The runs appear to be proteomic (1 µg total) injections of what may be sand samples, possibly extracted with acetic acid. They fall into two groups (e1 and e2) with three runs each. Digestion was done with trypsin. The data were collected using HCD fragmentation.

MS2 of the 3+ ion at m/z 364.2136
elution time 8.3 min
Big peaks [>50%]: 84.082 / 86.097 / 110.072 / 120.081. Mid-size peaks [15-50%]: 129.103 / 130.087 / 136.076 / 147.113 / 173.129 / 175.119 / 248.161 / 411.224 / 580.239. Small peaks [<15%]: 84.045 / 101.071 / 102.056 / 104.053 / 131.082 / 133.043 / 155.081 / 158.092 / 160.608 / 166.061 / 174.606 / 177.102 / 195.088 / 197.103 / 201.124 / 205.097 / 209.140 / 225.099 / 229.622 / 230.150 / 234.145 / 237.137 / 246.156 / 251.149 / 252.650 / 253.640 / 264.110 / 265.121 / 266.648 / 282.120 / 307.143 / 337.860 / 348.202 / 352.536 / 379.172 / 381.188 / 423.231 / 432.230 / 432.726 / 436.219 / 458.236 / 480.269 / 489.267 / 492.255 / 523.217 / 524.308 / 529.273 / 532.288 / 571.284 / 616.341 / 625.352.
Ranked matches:
1) KVHTTIYTK 99%
Elemental formula: C50H83N13O14
Calculated monoisotopic mass: 1089.6182 Da
Matched intensity: 53%
Cleavages seen: 6 of 8
Observed mass: 1089.619 Da
Ions assigned: 147.113 [y1] | 248.161 [y2] | 411.224 [y3] | 524.308 [y4] | 625.352 [y5] | 432.230 [y7(2+)] | 129.103 [y1-H2O] | 130.087 [y1-NH3] | 230.150 [y2-H2O] | 423.231 [y7-H2O(2+)] | 348.202 [b3-NH3] | 174.606 [b3-NH3(2+)] | 84.082 [Imm-K-NH3] | 86.097 [Imm-L/I] | 110.072 [Imm-H] | 136.076 [Imm-Y]